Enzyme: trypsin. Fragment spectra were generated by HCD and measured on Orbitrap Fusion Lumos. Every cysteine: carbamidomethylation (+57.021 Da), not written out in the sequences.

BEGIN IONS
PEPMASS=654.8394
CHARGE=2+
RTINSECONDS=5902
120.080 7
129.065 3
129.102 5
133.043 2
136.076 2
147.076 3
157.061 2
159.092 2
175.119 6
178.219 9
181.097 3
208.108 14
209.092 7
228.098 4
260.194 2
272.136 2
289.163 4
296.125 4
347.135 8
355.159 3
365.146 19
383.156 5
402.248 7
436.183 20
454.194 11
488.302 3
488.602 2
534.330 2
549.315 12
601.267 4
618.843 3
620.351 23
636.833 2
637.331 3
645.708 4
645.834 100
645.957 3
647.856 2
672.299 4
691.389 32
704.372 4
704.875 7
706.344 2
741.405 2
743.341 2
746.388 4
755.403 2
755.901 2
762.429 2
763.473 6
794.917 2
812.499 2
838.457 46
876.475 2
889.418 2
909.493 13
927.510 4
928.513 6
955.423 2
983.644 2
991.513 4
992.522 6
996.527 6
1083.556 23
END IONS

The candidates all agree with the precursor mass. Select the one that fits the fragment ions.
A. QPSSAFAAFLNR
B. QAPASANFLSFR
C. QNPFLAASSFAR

Option A.

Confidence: 99%
Identified fragments: 120.08 (immonium F), 175.12 (y1), 208.11 (b2-H2O), 209.09 (b2-NH3), 272.14 (y2-NH3), 289.16 (y2), 296.13 (b3-NH3), 383.16 (b4-NH3), 402.25 (y3), 454.19 (b5-NH3), 549.32 (y4), 601.27 (b6-NH3), 620.35 (y5), 645.83 (prec-H2O^2), 672.30 (b7-NH3), 691.39 (y6), 743.34 (b8-NH3), 838.46 (y7), 889.42 (b9-H2O), 909.49 (y8), 996.53 (y9), 1083.56 (y10)